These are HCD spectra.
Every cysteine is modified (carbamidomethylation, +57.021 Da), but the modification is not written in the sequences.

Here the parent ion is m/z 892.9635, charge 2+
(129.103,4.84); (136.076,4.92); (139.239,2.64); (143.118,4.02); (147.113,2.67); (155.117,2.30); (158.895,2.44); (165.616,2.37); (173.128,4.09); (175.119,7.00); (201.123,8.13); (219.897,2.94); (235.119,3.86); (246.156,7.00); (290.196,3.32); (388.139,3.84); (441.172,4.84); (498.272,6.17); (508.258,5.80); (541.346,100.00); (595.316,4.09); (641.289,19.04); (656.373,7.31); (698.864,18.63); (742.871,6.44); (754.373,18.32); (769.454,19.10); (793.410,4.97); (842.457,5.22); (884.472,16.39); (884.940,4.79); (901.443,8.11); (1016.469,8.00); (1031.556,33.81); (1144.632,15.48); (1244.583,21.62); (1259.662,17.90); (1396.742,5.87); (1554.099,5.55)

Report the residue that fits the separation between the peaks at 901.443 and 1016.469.
The gap amounts to 115.026; the matching residue is aspartate (D) at residue mass 115.027.

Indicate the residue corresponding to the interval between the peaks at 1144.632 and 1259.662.
Observed 115.030, residue mass 115.027, matched to aspartate (D).

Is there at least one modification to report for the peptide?
None to report.

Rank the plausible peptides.
1) SLTSHDLFDIDPVVAR (very strong)

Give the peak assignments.
- y1, 175.119
- y2, 246.156
- y5, 541.346
- y6, 656.373
- y7, 769.454
- y9, 1031.556
- y10, 1144.632
- y11, 1259.662
- y12++, 698.864
- b2, 201.123
- b6, 641.289
- b7, 754.373
- b8, 901.443
- b9, 1016.469
- b11, 1244.583
- a2, 173.128
- int. TSHD, 441.172

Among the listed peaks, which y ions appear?
y1, y2, y5, y6, y7, y9, y10, y11 and y12.

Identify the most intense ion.
The peak at m/z 541.346 is y5: the last 5 residues (PVVAR), charge 1+.